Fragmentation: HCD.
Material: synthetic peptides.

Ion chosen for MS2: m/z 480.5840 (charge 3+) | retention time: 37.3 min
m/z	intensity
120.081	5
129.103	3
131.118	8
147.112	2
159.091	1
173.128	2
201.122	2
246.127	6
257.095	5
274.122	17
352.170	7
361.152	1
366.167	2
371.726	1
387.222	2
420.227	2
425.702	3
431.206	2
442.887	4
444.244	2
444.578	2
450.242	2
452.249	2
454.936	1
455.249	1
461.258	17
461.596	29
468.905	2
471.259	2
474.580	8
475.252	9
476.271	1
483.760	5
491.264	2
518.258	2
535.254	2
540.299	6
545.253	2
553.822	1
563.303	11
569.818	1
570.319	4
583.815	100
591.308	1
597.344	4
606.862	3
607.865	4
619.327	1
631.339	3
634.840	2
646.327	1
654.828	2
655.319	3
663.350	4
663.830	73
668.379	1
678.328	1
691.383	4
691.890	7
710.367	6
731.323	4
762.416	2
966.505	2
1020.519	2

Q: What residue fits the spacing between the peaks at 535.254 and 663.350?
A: The interval measures 128.096 and matches lysine (K), residue mass 128.095.

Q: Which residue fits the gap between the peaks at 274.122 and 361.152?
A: A residue mass of 87.032, that of serine (S), matches the observed gap of 87.030.

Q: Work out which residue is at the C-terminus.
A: K (lysine).

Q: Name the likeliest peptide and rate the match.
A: LC(cam)SLGFVKDIC(cam)K
Confidence: 0.99

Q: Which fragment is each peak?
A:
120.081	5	imm. F
129.103	3	y1-H2O
131.118	8	none
147.112	2	y1
159.091	1	none
173.128	2	SL-CO internal
201.122	2	SL internal
246.127	6	a2
257.095	5	none
274.122	17	b2
352.170	7	none
361.152	1	b3
366.167	2	none
371.726	1	none
387.222	2	none
420.227	2	y3
425.702	3	none
431.206	2	none
442.887	4	y11 3+
444.244	2	b8-H2O 2+
444.578	2	none
450.242	2	none
452.249	2	none
454.936	1	none
455.249	1	y7 2+
461.258	17	none
461.596	29	none
468.905	2	none
471.259	2	none
474.580	8	parent-H2O 3+
475.252	9	none
476.271	1	none
483.760	5	y8 2+
491.264	2	none
518.258	2	none
535.254	2	y4
540.299	6	y9 2+
545.253	2	none
553.822	1	none
563.303	11	none
569.818	1	none
570.319	4	none
583.815	100	y10 2+
591.308	1	none
597.344	4	none
606.862	3	none
607.865	4	none
619.327	1	none
631.339	3	none
634.840	2	none
646.327	1	y5-NH3
654.828	2	y11-H2O 2+
655.319	3	y11-NH3 2+
663.350	4	y5
663.830	73	y11 2+
668.379	1	none
678.328	1	b6
691.383	4	none
691.890	7	none
710.367	6	none
731.323	4	none
762.416	2	y6
966.505	2	y8
1020.519	2	b9